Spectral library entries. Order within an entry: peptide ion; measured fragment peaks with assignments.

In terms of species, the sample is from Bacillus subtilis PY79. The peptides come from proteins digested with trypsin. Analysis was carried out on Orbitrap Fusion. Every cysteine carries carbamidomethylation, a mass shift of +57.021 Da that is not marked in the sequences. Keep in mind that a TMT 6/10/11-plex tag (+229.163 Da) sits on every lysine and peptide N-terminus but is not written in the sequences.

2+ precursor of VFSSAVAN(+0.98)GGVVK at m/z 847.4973
176.160 / 4
188.160 / 5
230.170 / 41 [intact tag]
248.181 / 3
259.267 / 100
301.244 / 12 [a1]
329.239 / 15 [b1]
376.276 / 21 [y1]
475.345 / 7 [y2]
476.308 / 7 [b2]
485.257 / 10
546.383 / 8
563.340 / 6 [b3]
622.378 / 3 [a4]
632.363 / 3 [b4-H2O]
645.452 / 3
650.373 / 10 [b4]
688.457 / 14 [y5]
693.415 / 4 [a5]
703.399 / 3 [b5-H2O]
721.410 / 15 [b5]
758.535 / 2
759.331 / 2
803.484 / 5 [y6]
815.476 / 5
820.479 / 9 [b6]
844.422 / 3
872.415 / 3
874.521 / 7 [y7]
891.516 / 4 [b7]
973.590 / 3 [y8]
985.499 / 4
1006.543 / 9 [b8]
1063.564 / 2 [b9]
1120.586 / 7 [b10]
1145.693 / 3
1219.657 / 3 [b11]
1365.760 / 3 [y12]
1471.812 / 2
1535.858 / 5
Conf.: firm, 99%

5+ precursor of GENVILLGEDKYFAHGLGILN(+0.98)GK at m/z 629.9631
110.072 / 28 [Imm-H]
120.081 / 11 [Imm-F]
230.171 / 36 [intact tag]
248.181 / 9
259.268 / 85
376.277 / 29 [y1]
416.236 / 14 [b2]
433.299 / 77 [y2]
502.284 / 12 [a3]
530.279 / 100 [b3]
548.326 / 80 [y3]
598.361 / 9
601.353 / 48
661.411 / 31 [y4]
742.432 / 60 [b5]
831.516 / 20 [y6]
855.516 / 28 [b6]
969.046 / 9 [b13^2]
1001.623 / 15 [y8]
1040.528 / 15
1149.590 / 10
1153.612 / 9
1177.591 / 12
1234.623 / 18
1262.677 / 9
1266.696 / 10
1319.702 / 13
1347.694 / 23
1404.733 / 20
1432.780 / 10
1460.782 / 22
1517.803 / 24
1570.798 / 17
1630.886 / 20
1729.954 / 9
1790.015 / 10 [b12]
2008.120 / 29 [b14]
2145.181 / 10 [b15]
2202.202 / 22 [b16]
2372.305 / 12 [b18]
Conf.: firm, 99%

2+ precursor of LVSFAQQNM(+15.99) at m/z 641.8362
101.071 / 4 [Imm-Q]
110.072 / 11
120.081 / 9 [Imm-F]
136.076 / 5
166.054 / 8 [y1]
175.120 / 4
176.160 / 4
182.045 / 9
188.160 / 4
199.072 / 3
230.171 / 36 [intact tag]
246.044 / 4
248.182 / 23
259.266 / 100
263.071 / 6 [y2-NH3]
280.097 / 7 [y2]
310.105 / 4
315.261 / 10 [a1]
338.100 / 3
343.256 / 21 [b1]
374.103 / 5
376.277 / 8
390.146 / 3 [y3-H2O]
414.329 / 3 [a2]
442.324 / 19 [b2]
473.330 / 3
511.346 / 10 [b3-H2O]
529.357 / 35 [b3]
630.420 / 3
648.431 / 14 [a4]
658.415 / 15 [b4-H2O]
676.426 / 45 [b4]
719.467 / 5 [a5]
747.463 / 31 [b5]
764.489 / 10
789.433 / 5
847.527 / 6 [a6]
875.522 / 14 [b6]
892.547 / 4
1700.871 / 4
Conf.: firm, 99%

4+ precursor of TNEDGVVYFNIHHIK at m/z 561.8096
110.072 / 13 [Imm-H]
120.081 / 10 [Imm-F]
136.076 / 27 [Imm-Y]
230.171 / 19 [intact tag]
235.145 / 9 [internal VY-CO]
248.181 / 7
259.267 / 50
262.119 / 6 [internal FN]
263.140 / 6 [internal VY]
283.145 / 7
331.219 / 6 [b1]
376.277 / 47 [y1]
425.183 / 12 [internal YFN]
445.262 / 17 [b2]
489.361 / 45 [y2]
504.336 / 7
519.290 / 6
546.310 / 7 [a3]
574.305 / 20 [b3]
620.338 / 7
626.420 / 75 [y3]
644.357 / 9
673.410 / 11
689.332 / 33 [b4]
746.354 / 100 [b5]
763.479 / 54 [y4]
783.402 / 7
799.417 / 12
817.427 / 26 [a6]
845.422 / 40 [b6]
870.527 / 11
876.563 / 9 [y5]
898.428 / 8
901.521 / 11
944.490 / 7 [b7]
990.606 / 17 [y6]
1005.592 / 6
1137.672 / 37 [y7]
1300.739 / 40 [y8]
1399.807 / 27 [y9]
Conf.: firm, 99%